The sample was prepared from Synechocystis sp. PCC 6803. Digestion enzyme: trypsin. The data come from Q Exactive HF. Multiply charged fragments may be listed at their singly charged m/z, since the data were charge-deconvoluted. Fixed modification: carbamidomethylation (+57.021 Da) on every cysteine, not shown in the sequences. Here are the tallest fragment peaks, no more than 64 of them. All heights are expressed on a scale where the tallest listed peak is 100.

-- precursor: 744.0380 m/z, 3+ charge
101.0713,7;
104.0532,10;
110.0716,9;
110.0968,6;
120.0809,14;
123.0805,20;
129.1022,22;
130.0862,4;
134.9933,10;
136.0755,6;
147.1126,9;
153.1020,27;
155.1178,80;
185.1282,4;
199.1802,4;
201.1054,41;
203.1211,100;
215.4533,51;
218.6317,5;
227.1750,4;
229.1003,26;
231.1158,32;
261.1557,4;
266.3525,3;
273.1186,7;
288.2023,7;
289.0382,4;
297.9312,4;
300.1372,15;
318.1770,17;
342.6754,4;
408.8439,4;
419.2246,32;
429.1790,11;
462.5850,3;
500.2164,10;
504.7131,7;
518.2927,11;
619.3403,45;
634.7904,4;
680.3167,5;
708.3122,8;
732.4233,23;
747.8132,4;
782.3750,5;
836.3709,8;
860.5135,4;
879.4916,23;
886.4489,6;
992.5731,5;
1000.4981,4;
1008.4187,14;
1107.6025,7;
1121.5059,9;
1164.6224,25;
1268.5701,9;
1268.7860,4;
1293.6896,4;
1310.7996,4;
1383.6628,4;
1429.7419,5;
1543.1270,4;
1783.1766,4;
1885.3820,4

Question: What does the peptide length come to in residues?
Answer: The peptide is 21 residues long.

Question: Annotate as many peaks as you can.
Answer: 203.1211 (a2), 619.3403 (y6), 201.1054 (internal-MP-28), 231.1158 (b2), 419.2246 (y4), 229.1003 (internal-MP), 1164.6224 (y11), 879.4916 (y8), 732.4233 (y7), 129.1022 (y1-18), 318.1770 (y3), 300.1372 (internal-PMA), 120.0809 (imm. F), 429.1790 (internal-PMAE), 518.2927 (y5), 500.2164 (internal-PMAEA), 104.0532 (imm. M), 147.1126 (y1), 110.0716 (imm. H), 273.1186 (internal-TGN), 1107.6025 (y10), 101.0713 (imm. Q), 886.4489 (y17^2+), 1429.7419 (y13), 992.5731 (y9), 261.1557 (y2), 130.0862 (y1-17), 1000.4981 (y19^2+)

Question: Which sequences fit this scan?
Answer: VMPMAEAAHQGDIFITVTGNK
P(correct): 99%

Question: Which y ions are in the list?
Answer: y1, y2, y3, y4, y5, y6, y7, y8, y9, y10, y11, y13, y17 and y19.

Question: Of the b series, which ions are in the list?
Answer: b2.